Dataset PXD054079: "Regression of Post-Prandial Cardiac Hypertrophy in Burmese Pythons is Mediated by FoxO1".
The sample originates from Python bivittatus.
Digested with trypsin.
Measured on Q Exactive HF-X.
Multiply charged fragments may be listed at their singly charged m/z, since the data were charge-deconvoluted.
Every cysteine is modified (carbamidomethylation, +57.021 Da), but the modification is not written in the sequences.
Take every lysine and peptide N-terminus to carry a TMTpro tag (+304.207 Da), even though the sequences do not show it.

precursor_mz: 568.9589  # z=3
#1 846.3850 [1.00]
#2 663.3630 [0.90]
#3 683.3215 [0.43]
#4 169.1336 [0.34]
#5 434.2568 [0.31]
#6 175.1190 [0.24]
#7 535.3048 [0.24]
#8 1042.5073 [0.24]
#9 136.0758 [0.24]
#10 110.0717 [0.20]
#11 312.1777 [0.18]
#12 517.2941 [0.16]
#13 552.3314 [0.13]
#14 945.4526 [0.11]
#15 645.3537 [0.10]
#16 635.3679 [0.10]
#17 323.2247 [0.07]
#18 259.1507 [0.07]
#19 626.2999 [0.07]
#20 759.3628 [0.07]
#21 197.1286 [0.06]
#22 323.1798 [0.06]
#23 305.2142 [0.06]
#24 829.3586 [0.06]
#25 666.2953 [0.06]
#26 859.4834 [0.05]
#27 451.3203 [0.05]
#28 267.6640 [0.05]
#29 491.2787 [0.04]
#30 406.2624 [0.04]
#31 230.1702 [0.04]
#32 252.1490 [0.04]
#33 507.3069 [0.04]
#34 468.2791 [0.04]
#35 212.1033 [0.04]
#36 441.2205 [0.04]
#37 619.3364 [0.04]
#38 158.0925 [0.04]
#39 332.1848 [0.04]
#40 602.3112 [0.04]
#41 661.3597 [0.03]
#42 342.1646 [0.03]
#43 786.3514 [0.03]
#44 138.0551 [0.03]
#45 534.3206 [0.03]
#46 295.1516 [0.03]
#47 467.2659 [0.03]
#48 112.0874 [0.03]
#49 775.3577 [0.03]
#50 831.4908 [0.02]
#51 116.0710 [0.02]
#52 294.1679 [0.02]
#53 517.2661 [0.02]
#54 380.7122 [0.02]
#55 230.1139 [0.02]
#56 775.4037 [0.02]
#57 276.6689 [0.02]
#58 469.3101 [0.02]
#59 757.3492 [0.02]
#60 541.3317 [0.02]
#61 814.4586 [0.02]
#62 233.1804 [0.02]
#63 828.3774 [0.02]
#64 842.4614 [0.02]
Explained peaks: 175.1190 (y1 +R) | 312.1777 (y2 +H) | 441.2205 (y3 +E) | 626.2999 (y5 +GQ) | 683.3215 (y6 +G) | 342.1646 (y6²⁺) | 846.3850 (y7 +Y) | 945.4526 (y8 +V) | 1042.5073 (y9 +P) | 434.2568 (b1 +E) | 535.3048 (b2 +T) | 663.3630 (b3 +Q) | 859.4834 (b5 +PV) | 158.0925 (y1-NH3) | 294.1679 (y2-H2O) | 295.1516 (y2-NH3) | 666.2953 (y6-NH3) | 828.3774 (y7-H2O) | 829.3586 (y7-NH3) | 517.2941 (b2-H2O) | 645.3537 (b3-H2O) | 842.4614 (b5-NH3) | 406.2624 (a1) | 507.3069 (a2) | 635.3679 (a3) | 831.4908 (a5) | 169.1336 (PV-CO internal) | 197.1286 (PV internal) | 212.1033 (TQ-H2O internal) | 230.1139 (TQ internal) | 110.0717 (Imm-H) | 112.0874 (Imm-R-NH3) | 136.0758 (Imm-Y) | 305.2142 (cleaved tag)
Candidates, best first:
  ETQPVYGGQEHR, confident, 99%
PTMs: only the fixed ones
Calculated monoisotopic mass: 1703.8552 Da
Bond coverage: 10 of 11
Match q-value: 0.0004
Source protein: Uncharacterized protein LOC103051706 (LOC103051706, A0A9F5J4K1)
Position in protein: 141-152
Order not shown by the fragments: G8-Q9